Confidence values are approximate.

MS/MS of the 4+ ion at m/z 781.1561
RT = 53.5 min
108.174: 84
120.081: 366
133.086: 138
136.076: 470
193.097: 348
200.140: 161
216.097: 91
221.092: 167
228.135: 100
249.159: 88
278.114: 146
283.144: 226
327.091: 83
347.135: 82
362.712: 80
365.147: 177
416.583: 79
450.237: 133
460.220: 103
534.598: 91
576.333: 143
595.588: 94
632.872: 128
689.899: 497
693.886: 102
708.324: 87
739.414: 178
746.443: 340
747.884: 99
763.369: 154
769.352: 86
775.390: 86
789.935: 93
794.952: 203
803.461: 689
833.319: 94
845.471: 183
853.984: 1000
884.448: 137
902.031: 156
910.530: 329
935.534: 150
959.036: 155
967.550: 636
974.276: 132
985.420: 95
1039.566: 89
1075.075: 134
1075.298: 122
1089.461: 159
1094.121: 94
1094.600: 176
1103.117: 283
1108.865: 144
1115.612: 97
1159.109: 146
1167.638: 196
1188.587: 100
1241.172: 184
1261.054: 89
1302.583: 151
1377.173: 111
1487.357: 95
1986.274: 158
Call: GYGSIYFEGDVNLTNLNLDDIVHIRRK, probability 0.99
PTMs: none
Chemical formula: C139H217N39O43
Calculated mass: 3120.5992 Da
Backbone bonds with an ion: 15 of 26
Neutral mass: 3120.595 Da
Stretches of unproven order: G1-Y2, I5-Y6, G9-D10, D19-K27
Ions assigned:
mz,ion
120.08,immonium F
136.08,immonium Y
193.10,a2
200.14,int(NL-CO)
216.10,int(TN)
221.09,b2
228.14,int(NL)
278.11,b3
347.14,b4-H2O
365.15,b4
460.22,b5-H2O
576.33,y9 2+
632.87,y10 2+
689.90,y11 2+
746.44,y12 2+
794.95,y13-NH3 2+
803.46,y13 2+
845.47,y14-NH3 2+
853.98,y14 2+
902.03,y15-NH3 2+
910.53,y15 2+
959.04,y16-NH3 2+
967.55,y16 2+
1089.46,b10
1094.12,y19-H2O 2+
1094.60,y19-NH3 2+
1103.12,y19 2+
1159.11,y20-NH3 2+
1167.64,y20 2+
1241.17,y21 2+
1302.58,b12

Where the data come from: Sample origin: Homo sapiens. Digest: trypsin. Precursors were fragmented using HCD.